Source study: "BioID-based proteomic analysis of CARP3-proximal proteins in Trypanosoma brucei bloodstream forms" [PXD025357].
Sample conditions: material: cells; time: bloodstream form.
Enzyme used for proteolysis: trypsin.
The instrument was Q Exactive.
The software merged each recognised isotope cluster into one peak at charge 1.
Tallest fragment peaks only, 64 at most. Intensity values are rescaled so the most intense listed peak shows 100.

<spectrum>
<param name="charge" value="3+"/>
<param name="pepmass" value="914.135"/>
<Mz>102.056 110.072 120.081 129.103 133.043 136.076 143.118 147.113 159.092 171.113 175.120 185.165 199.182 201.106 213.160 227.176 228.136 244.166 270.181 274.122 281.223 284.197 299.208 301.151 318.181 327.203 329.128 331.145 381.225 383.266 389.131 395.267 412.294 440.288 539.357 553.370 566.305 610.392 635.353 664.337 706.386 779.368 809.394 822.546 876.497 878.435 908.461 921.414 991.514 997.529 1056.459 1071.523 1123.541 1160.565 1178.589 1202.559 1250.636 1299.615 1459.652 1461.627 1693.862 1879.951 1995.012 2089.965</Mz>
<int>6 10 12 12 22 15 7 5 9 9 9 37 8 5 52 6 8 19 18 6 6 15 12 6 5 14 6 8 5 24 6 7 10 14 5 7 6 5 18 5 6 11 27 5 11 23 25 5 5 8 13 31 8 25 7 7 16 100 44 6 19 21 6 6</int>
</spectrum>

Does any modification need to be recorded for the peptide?
Yes, it bears carbamidomethylation on C11 and carbamidomethylation on C14.

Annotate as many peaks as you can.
{"102.056": "immonium E", "110.072": "immonium H", "129.103": "y1-H2O", "133.043": "immonium C(cam)", "136.076": "immonium Y", "143.118": "int. IG-CO", "147.113": "y1", "171.113": "int. IG", "185.165": "a2", "199.182": "int. LI-CO", "213.160": "b2", "227.176": "int. LI", "228.136": "int. GLG", "244.166": "y2", "270.181": "int. LGV", "274.122": "int. LC(+57.02)", "284.197": "int. LIG", "327.203": "int. GLGV", "381.225": "y3", "383.266": "b4", "389.131": "int. C(+57.02)PM", "553.370": "b6", "566.305": "y5", "809.394": "y7", "822.546": "b9", "908.461": "y8", "1071.523": "y9", "1202.559": "y10", "1299.615": "y11", "1459.652": "y12"}

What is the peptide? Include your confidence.
VLIGLGVGILC(+57.02)SVC(+57.02)PMYVNENAHPK (confidence 0.98)